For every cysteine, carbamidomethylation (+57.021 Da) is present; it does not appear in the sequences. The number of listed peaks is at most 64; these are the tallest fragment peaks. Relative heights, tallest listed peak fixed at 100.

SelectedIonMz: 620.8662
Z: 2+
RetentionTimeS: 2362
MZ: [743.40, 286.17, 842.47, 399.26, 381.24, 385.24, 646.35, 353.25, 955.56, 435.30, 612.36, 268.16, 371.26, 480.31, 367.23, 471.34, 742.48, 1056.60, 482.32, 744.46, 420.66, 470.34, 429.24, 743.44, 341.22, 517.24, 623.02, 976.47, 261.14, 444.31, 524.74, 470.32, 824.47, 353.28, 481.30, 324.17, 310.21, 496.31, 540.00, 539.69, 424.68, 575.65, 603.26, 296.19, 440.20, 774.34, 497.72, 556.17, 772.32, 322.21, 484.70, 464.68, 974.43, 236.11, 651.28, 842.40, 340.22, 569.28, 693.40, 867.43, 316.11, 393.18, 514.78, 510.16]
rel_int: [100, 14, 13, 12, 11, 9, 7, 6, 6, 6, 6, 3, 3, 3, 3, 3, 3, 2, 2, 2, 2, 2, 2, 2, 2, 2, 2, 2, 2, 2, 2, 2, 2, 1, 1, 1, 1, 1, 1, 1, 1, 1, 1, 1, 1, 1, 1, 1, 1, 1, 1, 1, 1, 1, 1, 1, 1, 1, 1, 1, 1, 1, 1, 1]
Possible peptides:
#1 ALTIVPGVTVDR 90%
Bonds covered: 5 of 11; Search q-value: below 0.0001; Protein match: N-acetyl-glucosamine/N-acetyl-chitin oligosaccharide outer membrane transporter nagA (nagA, A0A0H3C6W8); Precursor neutral mass: 1239.718 Da; Stretches of unproven order: A1-L2, G7-R12
Interpreted peaks: b3-18 268.16, b3 286.17, internal IVPG 367.23, b4-18 381.24, b4 399.26, b5-18 480.31, precursor-17(2+) 612.36, y6 646.35, y7 743.40, y8-18 824.47, y8 842.47, y9 955.56, y10 1056.60

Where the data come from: Material from Caulobacter vibrioides NA1000 was analysed. Conditions of this sample: strain: NA1000; medium: PYE. Digestion: trypsin. The mass spectrometer used for acquisition was timsTOF Pro.